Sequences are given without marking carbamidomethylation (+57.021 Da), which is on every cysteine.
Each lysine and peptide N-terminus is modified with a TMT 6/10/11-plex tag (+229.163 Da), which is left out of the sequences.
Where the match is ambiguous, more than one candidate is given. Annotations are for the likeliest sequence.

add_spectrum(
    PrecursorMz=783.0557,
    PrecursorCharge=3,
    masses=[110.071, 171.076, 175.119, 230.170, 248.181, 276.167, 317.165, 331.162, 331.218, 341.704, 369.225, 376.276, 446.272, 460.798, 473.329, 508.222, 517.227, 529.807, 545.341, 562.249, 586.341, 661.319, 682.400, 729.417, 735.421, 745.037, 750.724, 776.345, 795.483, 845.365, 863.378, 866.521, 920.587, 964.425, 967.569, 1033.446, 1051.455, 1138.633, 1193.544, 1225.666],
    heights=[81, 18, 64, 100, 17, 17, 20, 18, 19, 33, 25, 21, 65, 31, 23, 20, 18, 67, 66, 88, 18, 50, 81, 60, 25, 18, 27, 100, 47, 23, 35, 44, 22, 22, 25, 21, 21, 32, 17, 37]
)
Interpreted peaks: 175.119 (y1 +R); 276.167 (y2 +T); 446.272 (y4 +AV); 545.341 (y5 +V); 682.400 (y6 +H); 341.704 (y6++); 795.483 (y7 +L); 866.521 (y8 +A); 967.569 (y9 +T); 1138.633 (y11 +GN); 1225.666 (y12 +S); 562.249 (b3 +GCD); 661.319 (b4 +V); 776.345 (b5 +D); 863.378 (b6 +S); 964.425 (b7 +T); 1051.455 (b8 +S); 845.365 (b6-H2O); 1033.446 (b8-H2O); 110.071 (immonium H); 230.170 (whole tag)
Candidate sequences:
  GCDVDSTSASGNTALHVAVTR [confident]
Modifications: only the fixed ones
Calculated mass: 2346.1437 Da
Matched intensity: 68%
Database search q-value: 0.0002
Precursor neutral mass: 2346.145 Da

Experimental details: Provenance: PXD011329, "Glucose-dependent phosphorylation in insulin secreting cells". Derived from Rattus norvegicus. Recorded for this sample: strain: INS-1E; material: cell lysate; medium: Krebs-Ringer bicarbonate HEPES buffer; extract: TiO2 phosphopeptide-enriched; multiplexed conditions: high glucose 16.7 mM and low glucose 2.5 mM at 5, 30 and 60 min. Digest: trypsin. Acquisition instrument: LTQ Orbitrap Elite.